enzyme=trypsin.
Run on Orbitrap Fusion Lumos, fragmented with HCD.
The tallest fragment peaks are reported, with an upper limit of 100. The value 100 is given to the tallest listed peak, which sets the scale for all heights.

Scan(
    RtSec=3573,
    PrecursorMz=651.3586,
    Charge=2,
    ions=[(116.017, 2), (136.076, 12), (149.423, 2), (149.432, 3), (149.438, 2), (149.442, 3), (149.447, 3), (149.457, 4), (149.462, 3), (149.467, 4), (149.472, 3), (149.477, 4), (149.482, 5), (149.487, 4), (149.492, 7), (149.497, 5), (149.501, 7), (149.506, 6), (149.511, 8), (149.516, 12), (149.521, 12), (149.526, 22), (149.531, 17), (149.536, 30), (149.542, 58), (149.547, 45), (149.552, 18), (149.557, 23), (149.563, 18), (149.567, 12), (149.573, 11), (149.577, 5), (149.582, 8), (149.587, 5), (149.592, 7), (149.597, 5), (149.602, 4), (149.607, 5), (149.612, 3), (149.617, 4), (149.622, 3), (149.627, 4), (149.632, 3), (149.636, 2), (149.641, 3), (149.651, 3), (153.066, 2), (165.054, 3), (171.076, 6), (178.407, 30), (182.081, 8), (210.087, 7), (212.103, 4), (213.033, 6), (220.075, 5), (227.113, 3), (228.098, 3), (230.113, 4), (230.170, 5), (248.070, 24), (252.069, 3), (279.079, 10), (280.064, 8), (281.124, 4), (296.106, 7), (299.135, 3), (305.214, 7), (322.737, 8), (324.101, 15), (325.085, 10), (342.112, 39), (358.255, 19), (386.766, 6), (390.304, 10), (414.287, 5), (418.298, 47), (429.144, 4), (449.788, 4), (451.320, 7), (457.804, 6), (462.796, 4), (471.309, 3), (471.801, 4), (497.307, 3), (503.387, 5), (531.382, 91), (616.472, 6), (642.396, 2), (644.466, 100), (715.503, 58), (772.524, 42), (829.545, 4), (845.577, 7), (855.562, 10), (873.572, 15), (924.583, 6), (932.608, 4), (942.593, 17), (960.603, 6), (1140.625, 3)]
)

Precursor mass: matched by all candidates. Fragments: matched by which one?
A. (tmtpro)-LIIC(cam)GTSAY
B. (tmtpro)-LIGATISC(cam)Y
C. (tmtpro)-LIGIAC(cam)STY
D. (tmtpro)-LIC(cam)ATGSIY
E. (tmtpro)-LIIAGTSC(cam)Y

The answer is E, (tmtpro)-LIIAGTSC(cam)Y. The b and y ion matches total 4 for A, 7 for B, 4 for C, 3 for D and 10 for E.

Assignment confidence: confident
Peak annotations: 136.076 [imm. Y] | 182.081 [y1] | 212.103 [internal AGT-H2O] | 220.075 [internal SC(cam)-CO] | 230.113 [internal AGT] | 248.070 [internal SC(cam)] | 305.214 [cleaved tag] | 324.101 [y2-H2O] | 342.112 [y2] | 390.304 [a1] | 418.298 [b1] | 429.144 [y3] | 503.387 [a2] | 531.382 [b2] | 616.472 [a3] | 644.466 [b3] | 715.503 [b4] | 772.524 [b5] | 845.577 [a6] | 855.562 [b6-H2O] | 873.572 [b6] | 932.608 [a7] | 942.593 [b7-H2O] | 960.603 [b7]